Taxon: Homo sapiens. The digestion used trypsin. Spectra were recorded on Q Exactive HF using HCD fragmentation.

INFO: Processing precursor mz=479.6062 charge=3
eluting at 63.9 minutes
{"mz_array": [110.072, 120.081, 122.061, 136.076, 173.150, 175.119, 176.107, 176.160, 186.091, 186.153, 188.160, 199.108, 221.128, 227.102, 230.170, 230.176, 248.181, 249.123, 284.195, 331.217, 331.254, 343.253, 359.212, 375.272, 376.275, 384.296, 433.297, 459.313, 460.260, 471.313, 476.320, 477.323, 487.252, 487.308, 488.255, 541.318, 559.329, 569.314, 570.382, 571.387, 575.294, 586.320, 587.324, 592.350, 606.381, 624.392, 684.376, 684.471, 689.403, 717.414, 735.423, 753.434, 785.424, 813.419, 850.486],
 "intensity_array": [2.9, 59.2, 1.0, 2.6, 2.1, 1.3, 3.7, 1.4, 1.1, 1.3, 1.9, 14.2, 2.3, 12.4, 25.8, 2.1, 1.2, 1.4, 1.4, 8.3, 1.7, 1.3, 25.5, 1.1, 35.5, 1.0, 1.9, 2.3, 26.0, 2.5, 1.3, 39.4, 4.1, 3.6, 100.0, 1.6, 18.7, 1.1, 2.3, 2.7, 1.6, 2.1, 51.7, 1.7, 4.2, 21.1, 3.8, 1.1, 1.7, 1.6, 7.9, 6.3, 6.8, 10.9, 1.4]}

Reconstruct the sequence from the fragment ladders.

The precursor has m/z 479.6062 and charge 3+, which gives a neutral mass of 1435.797 Da.

From a start of water plus a proton (19.018), the y ions read from the C-terminal end:
y1 376.275: +357.257 = K(+229.16)
y2 477.323: +101.048 = T
y3 624.392: +147.069 = F
y4 753.434: +129.042 = E
y5 850.486: +97.052 = P
MH+ exceeds the last y ion by 586.32, corresponding to a stretch of undetermined residues

b series, read from the N-terminus, beginning at a proton (1.007):
b1 359.212: +358.205 = E with the terminal +229.16
b2 488.255: +129.043 = E
b3 587.324: +99.069 = V
b4 684.376: +97.052 = P
b5 813.419: +129.043 = E
From the last b ion up to MH+ less water: 605.37 = a stretch of undetermined residues

The matched sequence, (+229.16)-EEVPEFTK(+229.16), has a theoretical mass of 1435.796 Da.

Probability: 0.99
Ion assignments: 120.081 -> immonium F; 199.108 -> internal PE-CO; 221.128 -> internal FT-CO; 227.102 -> internal PE; 230.170 -> cleaved tag; 249.123 -> internal FT; 331.217 -> a1; 359.212 -> b1; 376.275 -> y1; 459.313 -> y2-H2O; 460.260 -> a2; 477.323 -> y2; 488.255 -> b2; 559.329 -> a3; 569.314 -> b3-H2O; 587.324 -> b3; 606.381 -> y3-H2O; 624.392 -> y3; 684.376 -> b4; 735.423 -> y4-H2O; 753.434 -> y4; 785.424 -> a5; 813.419 -> b5; 850.486 -> y5